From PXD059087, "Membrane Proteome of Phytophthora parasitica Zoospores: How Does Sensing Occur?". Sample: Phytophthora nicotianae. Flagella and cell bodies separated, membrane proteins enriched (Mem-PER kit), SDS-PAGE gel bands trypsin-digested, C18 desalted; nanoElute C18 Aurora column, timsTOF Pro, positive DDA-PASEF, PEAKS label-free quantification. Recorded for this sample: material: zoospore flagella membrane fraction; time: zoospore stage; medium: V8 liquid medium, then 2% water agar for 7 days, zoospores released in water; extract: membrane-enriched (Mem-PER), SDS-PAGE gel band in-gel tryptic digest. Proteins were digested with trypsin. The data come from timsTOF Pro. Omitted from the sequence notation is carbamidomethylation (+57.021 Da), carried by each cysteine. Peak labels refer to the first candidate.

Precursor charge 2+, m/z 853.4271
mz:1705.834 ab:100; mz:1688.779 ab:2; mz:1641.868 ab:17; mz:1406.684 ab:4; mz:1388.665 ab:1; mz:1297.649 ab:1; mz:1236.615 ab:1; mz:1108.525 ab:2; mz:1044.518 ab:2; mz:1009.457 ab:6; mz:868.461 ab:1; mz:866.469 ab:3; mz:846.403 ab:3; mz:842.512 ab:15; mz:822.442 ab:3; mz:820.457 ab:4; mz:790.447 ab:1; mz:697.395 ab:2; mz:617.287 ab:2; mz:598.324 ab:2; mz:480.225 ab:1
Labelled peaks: 480.225 (y4); 598.324 (b6); 617.287 (y5); 697.395 (b7); 846.403 (y7); 1009.457 (y8); 1108.525 (y9); 1297.649 (b12); 1388.665 (y12-H2O); 1406.684 (y12); 1705.834 (precursor)
Leading candidate: IADVAQVYTQHASM[+15.9949]R - 90%
Modifications: oxidation on M14
Elemental formula: C72H116N22O24S
Precursor error: +8.4 ppm
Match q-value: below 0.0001
Measured neutral mass: 1704.840 Da